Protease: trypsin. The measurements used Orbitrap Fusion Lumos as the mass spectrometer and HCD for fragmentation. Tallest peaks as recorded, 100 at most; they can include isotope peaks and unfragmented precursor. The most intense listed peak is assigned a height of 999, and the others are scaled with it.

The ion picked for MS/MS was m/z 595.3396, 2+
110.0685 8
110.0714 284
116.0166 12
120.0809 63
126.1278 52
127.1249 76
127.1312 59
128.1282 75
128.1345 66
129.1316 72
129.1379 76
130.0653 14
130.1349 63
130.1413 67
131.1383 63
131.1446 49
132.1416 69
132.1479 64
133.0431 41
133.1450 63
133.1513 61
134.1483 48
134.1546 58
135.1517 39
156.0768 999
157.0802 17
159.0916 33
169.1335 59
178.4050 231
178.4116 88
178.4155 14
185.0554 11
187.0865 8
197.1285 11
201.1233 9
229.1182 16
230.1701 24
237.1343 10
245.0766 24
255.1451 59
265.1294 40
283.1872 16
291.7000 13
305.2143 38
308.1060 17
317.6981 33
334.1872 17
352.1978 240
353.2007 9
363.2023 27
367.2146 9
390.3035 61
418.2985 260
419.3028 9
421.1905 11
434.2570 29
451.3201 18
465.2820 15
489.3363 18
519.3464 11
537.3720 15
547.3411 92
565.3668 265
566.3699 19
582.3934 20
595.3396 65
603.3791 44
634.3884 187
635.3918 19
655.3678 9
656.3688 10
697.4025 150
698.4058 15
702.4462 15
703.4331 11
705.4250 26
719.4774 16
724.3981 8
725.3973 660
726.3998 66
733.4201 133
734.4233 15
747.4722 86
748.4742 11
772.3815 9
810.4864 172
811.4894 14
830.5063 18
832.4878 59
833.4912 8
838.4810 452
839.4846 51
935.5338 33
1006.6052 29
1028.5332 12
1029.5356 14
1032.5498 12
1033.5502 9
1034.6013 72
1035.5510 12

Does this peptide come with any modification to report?
Yes - a TMTpro tag on the N-terminus and carbamidomethylation on C3.

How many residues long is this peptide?
It contains 7 residues.

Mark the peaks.
156.0768 = y1 | 255.1451 = y2 | 352.1978 = y3 | 465.2820 = y4 | 772.3815 = y6 | 418.2985 = b1 | 565.3668 = b2 | 725.3973 = b3 | 838.4810 = b4 | 935.5338 = b5 | 1034.6013 = b6 | 237.1343 = y2-H2O | 334.1872 = y3-H2O | 390.3035 = a1 | 537.3720 = a2 | 697.4025 = a3 | 810.4864 = a4 | 1006.6052 = a6 | 595.3396 = precursor²⁺ | 169.1335 = int PV-CO | 197.1285 = int PV | 308.1060 = int FC(+57.02) | 421.1905 = int FC(+57.02)I | 110.0714 = imm H | 120.0809 = imm F | 133.0431 = imm C(cam) | 305.2143 = tag ion | 126.1278 = reporter ion | 127.1249 = reporter ion | 127.1312 = reporter ion | 128.1282 = reporter ion | 128.1345 = reporter ion | 129.1316 = reporter ion | 129.1379 = reporter ion | 130.1349 = reporter ion | 130.1413 = reporter ion | 131.1383 = reporter ion | 131.1446 = reporter ion | 132.1416 = reporter ion | 132.1479 = reporter ion | 133.1450 = reporter ion | 133.1513 = reporter ion | 134.1483 = reporter ion | 134.1546 = reporter ion | 135.1517 = reporter ion | 157.0802 = y1 isotope | 353.2007 = y3 isotope | 419.3028 = b1 isotope | 566.3699 = b2 isotope | 698.4058 = a3 isotope | 726.3998 = b3 isotope | 811.4894 = a4 isotope | 839.4846 = b4 isotope

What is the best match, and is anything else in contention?
(+304.21)-LFC(+57.02)IPVH (secure, 99%)

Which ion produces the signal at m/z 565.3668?
The signal at m/z 565.3668 is annotated b2: the first 2 residues (LF), charge 1+.

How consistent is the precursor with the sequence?
-0.3 ppm, based on a calculated m/z of 595.3398.

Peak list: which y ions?
y1, y2, y3, y4 and y6.

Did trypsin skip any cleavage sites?
Zero missed sites.